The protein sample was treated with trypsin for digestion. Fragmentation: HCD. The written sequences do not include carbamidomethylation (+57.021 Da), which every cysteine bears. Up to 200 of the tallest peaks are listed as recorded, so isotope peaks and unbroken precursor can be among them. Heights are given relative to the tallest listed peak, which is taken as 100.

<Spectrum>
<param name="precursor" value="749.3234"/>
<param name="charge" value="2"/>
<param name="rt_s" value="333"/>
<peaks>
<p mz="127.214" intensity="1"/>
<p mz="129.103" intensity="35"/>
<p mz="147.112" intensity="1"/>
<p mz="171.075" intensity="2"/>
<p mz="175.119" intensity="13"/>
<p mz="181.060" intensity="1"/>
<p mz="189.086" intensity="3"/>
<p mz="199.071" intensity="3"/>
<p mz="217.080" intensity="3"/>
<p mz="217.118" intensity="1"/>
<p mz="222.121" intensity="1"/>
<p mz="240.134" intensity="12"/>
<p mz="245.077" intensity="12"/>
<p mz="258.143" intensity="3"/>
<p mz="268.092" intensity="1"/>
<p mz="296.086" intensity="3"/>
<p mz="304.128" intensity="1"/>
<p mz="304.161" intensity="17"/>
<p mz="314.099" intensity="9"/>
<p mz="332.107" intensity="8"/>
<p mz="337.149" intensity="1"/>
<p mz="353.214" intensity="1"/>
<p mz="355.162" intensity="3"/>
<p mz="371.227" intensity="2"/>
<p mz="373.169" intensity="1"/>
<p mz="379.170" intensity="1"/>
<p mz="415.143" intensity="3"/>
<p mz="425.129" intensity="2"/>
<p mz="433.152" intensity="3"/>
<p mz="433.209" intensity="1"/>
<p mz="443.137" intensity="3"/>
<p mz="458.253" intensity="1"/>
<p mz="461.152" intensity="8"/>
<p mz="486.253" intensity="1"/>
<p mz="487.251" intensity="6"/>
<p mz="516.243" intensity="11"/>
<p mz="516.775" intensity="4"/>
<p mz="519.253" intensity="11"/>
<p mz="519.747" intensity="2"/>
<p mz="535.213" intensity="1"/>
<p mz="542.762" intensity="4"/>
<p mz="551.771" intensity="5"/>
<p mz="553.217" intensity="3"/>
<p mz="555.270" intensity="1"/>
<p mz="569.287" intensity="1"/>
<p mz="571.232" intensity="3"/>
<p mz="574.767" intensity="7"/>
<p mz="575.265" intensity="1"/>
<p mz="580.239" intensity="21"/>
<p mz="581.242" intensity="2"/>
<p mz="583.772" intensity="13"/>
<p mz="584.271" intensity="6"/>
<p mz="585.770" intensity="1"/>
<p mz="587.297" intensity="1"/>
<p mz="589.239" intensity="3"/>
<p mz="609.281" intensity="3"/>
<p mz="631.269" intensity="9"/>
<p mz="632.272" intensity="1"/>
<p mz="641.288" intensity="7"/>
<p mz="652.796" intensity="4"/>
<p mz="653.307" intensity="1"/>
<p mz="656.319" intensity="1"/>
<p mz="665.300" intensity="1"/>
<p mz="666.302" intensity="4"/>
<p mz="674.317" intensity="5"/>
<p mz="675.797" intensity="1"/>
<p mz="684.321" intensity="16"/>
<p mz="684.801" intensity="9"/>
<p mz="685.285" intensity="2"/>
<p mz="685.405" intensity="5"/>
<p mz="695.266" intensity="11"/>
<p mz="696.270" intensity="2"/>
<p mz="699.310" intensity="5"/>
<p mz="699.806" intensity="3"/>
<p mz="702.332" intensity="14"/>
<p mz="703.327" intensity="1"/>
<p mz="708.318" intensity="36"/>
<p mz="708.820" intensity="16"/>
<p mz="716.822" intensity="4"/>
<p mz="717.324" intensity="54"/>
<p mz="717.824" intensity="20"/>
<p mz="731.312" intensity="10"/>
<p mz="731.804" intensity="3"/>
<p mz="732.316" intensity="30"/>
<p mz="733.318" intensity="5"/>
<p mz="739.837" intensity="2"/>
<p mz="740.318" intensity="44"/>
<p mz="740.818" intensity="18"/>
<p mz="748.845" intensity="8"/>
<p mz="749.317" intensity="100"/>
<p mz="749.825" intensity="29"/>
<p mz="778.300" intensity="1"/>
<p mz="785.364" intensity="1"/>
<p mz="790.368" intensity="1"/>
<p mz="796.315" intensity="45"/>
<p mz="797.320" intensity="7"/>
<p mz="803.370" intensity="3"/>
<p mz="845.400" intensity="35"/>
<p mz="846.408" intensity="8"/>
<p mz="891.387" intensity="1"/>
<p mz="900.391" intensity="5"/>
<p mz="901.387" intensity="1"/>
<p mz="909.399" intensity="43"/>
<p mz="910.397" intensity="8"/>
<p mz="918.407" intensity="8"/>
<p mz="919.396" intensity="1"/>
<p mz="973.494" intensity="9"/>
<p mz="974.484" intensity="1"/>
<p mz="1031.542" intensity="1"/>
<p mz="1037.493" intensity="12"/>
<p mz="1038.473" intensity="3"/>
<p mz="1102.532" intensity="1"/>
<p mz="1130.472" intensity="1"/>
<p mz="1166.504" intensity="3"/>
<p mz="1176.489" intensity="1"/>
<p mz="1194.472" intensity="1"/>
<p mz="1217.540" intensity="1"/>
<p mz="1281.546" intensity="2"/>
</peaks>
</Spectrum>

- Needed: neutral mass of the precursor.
  That works out to 1496.632 Da: (m/z − 1.00728) × 2.

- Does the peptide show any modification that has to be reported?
  Yes. Reportable: oxidation on M9.

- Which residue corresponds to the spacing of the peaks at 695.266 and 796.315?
  A gap of 101.049 fits threonine (T), residue mass 101.048.

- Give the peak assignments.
  * 175.119 = y1 +R
* 304.161 = y2 +E
* 433.209 = y3 +E
* 580.239 = y4 +M(+15.99)
* 695.266 = y5 +D
* 796.315 = y6 +T
* 909.399 = y7 +L
* 1037.493 = y8 +K
* 519.253 = y8²⁺
* 583.772 = y9²⁺ +E
* 641.288 = y10²⁺ +D
* 684.801 = y11²⁺ +S
* 217.080 = b2 +ES
* 332.107 = b3 +D
* 461.152 = b4 +E
* 702.332 = b6 +KL
* 803.370 = b7 +T
* 918.407 = b8 +D
* 1194.472 = b10 +M(+15.99)E
* 516.243 = y4-CH4SO
* 631.269 = y5-CH4SO
* 732.316 = y6-CH4SO
* 778.300 = y6-H2O
* 845.400 = y7-CH4SO
* 891.387 = y7-H2O
* 973.494 = y8-CH4SO
* 487.251 = y8-CH4SO²⁺
* 1102.532 = y9-CH4SO
* 551.771 = y9-CH4SO²⁺
* 574.767 = y9-H2O²⁺
* 609.281 = y10-CH4SO²⁺
* 675.797 = y11-H2O²⁺
* 199.071 = b2-H2O
* 314.099 = b3-H2O
* 443.137 = b4-H2O
* 571.232 = b5-H2O
* 684.321 = b6-H2O
* 785.364 = b7-H2O
* 900.391 = b8-H2O
* 189.086 = a2
* 717.324 = precursor-CH4SO²⁺
* 740.318 = precursor-H2O²⁺
* 749.317 = precursor²⁺
* 240.134 = internal EK-H2O
* 245.077 = internal DE
* 258.143 = internal EK
* 355.162 = internal DEK-H2O
* 371.227 = internal EKL
* 373.169 = internal DEK
* 486.253 = internal DEKL
* 575.265 = y9-H2O²⁺ iso1
* 581.242 = y4 iso1
* 584.271 = y9²⁺ iso1
* 632.272 = y5-CH4SO iso1
* 696.270 = y5 iso1
* 717.824 = precursor-CH4SO²⁺ iso1
* 733.318 = y6-CH4SO iso1
* 740.818 = precursor-H2O²⁺ iso1
* 749.825 = precursor²⁺ iso1
* 797.320 = y6 iso1
* 846.408 = y7-CH4SO iso1
* 901.387 = b8-H2O iso1
* 910.397 = y7 iso1

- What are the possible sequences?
  ESDEKLTDM(+15.99)EER (99%)

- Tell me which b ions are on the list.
  b2, b3, b4, b6, b7, b8 and b10.

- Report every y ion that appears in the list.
  y1, y2, y3, y4, y5, y6, y7, y8, y9, y10 and y11.

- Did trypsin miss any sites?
  No cut occurred after K5, so the count is 1.

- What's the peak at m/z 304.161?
  The identity of the m/z 304.161 peak is y2: the last 2 residues (ER), charge 1+.